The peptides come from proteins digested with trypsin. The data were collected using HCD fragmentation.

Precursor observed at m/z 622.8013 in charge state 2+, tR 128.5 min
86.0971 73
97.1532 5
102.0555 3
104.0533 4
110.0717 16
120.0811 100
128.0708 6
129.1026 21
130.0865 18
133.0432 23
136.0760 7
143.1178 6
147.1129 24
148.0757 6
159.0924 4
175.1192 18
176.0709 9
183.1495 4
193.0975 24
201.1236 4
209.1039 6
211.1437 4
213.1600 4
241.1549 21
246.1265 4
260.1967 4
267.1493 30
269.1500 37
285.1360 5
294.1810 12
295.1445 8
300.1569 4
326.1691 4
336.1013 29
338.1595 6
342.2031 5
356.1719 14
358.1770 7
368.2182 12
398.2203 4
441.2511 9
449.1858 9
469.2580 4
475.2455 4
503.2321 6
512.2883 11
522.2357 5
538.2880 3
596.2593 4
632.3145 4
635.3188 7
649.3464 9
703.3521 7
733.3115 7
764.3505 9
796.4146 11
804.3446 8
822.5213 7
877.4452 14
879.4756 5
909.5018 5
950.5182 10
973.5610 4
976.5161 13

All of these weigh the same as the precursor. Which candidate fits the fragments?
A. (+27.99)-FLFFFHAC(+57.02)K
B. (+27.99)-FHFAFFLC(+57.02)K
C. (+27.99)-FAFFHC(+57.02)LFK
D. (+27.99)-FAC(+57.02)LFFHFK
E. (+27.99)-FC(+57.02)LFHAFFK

(+27.99)-FC(+57.02)LFHAFFK, labeled E. b and y ions that find a matching peak: 2 for A, 2 for B, 3 for C, 3 for D and 13 for E.

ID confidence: strong
What each peak is: {"86.10": "imm L/I", "110.07": "imm H", "120.08": "imm F", "129.10": "y1-H2O", "130.09": "y1-NH3", "133.04": "imm C(cam)", "147.11": "y1", "148.08": "a1", "176.07": "b1", "209.10": "internal-HA", "267.15": "internal-FF-CO", "285.14": "internal-FH", "294.18": "y2", "295.14": "internal-FF", "336.10": "b2", "356.17": "internal-FHA", "398.22": "internal-LFH", "441.25": "y3", "449.19": "b3", "469.26": "internal-LFHA", "512.29": "y4", "596.26": "b4", "632.31": "y5-NH3", "649.35": "y5", "733.31": "b5", "796.41": "y6", "804.34": "b6", "909.50": "y7"}